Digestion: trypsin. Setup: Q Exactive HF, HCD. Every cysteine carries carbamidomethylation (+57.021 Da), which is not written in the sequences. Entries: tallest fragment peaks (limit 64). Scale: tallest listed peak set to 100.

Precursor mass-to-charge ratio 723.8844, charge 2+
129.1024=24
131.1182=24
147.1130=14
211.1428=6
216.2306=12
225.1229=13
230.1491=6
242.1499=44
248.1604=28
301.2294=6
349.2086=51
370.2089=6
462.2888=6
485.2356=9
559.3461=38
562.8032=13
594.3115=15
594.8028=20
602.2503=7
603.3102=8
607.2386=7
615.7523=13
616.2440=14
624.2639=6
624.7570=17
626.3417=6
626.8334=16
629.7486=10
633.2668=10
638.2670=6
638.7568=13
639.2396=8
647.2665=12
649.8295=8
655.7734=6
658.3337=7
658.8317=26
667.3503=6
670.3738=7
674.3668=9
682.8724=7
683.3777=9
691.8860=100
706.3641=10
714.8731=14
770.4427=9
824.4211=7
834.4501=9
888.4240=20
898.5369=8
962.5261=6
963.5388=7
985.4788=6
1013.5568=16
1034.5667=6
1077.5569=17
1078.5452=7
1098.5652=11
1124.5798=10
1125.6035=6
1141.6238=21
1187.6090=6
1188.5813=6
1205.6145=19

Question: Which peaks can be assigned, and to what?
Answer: prec-CH4SO^2+ 691.8860; y3 349.2086; b2 242.1499; y5 559.3461; y2 248.1604; y11-NH3^2+ 658.8317; y1-H2O 129.1024; y10-CH4SO 1141.6238; y10-NH3^2+ 594.8028; b7 888.4240; y10 1205.6145; y9 1077.5569; y9-CH4SO 1013.5568; y10-H2O^2+ 594.3115; y1 147.1130; prec-H2O^2+ 714.8731; b2-NH3 225.1229; b9 1098.5652; y7-CH4SO 770.4427; b4 485.2356; y8-CH4SO 898.5369; y10^2+ 603.3102; y11-H2O^2+ 658.3337; b7-CH4SO 824.4211; y6-NH3 670.3738; y2-H2O 230.1491; b3 370.2089; y10-NH3 1188.5813; y8 962.5261; y4 462.2888; b9-CH4SO 1034.5667; y11^2+ 667.3503; b8 985.4788; y10-H2O 1187.6090; int(PI) 211.1428

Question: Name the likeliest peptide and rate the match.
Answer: LQQDKM[+15.9949]QPITTK
How sure: confident, 99%

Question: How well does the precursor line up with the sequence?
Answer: Calc. m/z 723.8847, error -0.4 ppm.